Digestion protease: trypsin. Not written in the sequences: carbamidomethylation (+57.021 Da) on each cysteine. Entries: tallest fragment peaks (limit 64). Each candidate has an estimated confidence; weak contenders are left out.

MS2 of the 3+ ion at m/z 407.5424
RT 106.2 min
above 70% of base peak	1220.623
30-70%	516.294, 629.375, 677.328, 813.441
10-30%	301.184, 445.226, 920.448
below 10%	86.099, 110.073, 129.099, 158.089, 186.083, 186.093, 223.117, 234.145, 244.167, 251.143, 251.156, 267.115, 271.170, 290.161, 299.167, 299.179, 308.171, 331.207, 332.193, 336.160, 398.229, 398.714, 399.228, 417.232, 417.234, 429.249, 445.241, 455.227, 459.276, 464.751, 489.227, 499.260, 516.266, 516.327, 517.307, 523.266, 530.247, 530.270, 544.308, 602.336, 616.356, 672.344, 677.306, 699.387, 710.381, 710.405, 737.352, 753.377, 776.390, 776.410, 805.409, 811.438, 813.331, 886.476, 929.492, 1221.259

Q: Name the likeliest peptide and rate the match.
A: {"HLGHVFNDGPK": "99%"}

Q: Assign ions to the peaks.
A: 244.167 is y2, 301.184 is y3, 530.247 is y5, 677.328 is y6, 776.390 is y7, 308.171 is b3, 445.226 is b4, 223.117 is b4 2+, 544.308 is b5, 805.409 is b7, 920.448 is b8, 489.227 is b9 2+, 290.161 is b3-H2O, 417.234 is a4, 86.099 is imm. L/I, 110.073 is imm. H

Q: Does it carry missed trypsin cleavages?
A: There are none.